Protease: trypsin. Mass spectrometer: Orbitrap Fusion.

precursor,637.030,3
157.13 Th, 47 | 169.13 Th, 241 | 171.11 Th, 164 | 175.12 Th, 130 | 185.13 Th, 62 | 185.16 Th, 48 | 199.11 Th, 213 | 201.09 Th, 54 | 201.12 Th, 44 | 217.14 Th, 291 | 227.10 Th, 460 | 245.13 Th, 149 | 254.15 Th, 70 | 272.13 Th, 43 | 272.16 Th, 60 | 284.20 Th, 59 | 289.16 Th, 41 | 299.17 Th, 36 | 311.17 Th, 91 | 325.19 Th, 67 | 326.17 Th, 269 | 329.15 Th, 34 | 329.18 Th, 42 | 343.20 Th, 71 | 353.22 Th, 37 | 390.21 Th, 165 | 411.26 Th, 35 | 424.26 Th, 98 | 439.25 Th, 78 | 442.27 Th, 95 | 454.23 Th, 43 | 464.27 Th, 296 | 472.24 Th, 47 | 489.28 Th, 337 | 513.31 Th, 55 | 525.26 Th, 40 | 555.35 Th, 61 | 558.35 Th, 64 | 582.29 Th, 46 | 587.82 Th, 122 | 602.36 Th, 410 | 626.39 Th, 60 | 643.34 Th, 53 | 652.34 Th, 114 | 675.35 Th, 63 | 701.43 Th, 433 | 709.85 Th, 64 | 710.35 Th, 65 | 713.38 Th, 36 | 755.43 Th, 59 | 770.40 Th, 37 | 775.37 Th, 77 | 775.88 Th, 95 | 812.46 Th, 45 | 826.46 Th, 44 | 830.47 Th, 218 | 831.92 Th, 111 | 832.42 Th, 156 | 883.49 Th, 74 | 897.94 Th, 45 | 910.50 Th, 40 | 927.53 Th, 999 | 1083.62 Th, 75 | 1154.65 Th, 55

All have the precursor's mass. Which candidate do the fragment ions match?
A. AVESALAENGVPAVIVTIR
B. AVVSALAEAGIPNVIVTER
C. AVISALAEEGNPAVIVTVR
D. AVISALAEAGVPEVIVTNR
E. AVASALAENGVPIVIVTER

D, sequence AVISALAEAGVPEVIVTNR. The counts of b and y ions that match are 2 for A, 6 for B, 9 for C, 19 for D and 6 for E.

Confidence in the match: 0.99
Explained peaks:
* 927.53 = y8
* 227.10 = int PE
* 701.43 = y6
* 602.36 = y5
* 489.28 = y4
* 464.27 = y8^2+
* 326.17 = int VPE
* 830.47 = y7
* 199.11 = int PE-28
* 390.21 = y3
* 171.11 = b2
* 175.12 = y1
* 424.26 = b5-18
* 442.27 = b5
* 439.25 = int PEVI
* 1083.62 = y10
* 883.49 = b10
* 343.20 = int SALA
* 254.15 = int GVP
* 325.19 = int AGVP
* 185.13 = int AL
* 555.35 = b6
* 272.16 = int ISA
* 626.39 = b7
* 284.20 = b3
* 755.43 = b8
* 1154.65 = y11
* 201.09 = int AE
* 157.13 = int AL-28
* 812.46 = y7-18
* 201.12 = int IS
* 826.46 = b9
* 289.16 = y2
* 910.50 = y8-17
* 353.22 = b4-18
* 329.15 = int AEAG